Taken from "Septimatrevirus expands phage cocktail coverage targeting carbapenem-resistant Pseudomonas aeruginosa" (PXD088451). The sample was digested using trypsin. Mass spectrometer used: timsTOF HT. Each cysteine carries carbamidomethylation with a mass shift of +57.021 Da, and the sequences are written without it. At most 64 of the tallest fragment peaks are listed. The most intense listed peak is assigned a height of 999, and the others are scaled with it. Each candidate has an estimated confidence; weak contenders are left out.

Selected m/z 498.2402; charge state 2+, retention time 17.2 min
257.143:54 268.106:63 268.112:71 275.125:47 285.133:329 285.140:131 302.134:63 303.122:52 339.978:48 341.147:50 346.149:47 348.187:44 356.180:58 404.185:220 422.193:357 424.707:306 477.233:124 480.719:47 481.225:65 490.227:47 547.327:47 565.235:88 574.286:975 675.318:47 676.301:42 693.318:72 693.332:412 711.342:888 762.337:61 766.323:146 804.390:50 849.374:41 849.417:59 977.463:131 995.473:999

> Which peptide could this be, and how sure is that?
FHHPENSK (99%)

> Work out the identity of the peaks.
257.14 [a2], 275.13 [int HH], 285.13 [b2], 341.15 [int PEN], 348.19 [y3], 356.18 [y6++], 404.19 [b3-H2O], 422.19 [b3], 424.71 [y7++], 477.23 [y4], 574.29 [y5], 693.33 [y6-H2O], 711.34 [y6], 762.34 [b6], 849.37 [b7], 995.47 [parent]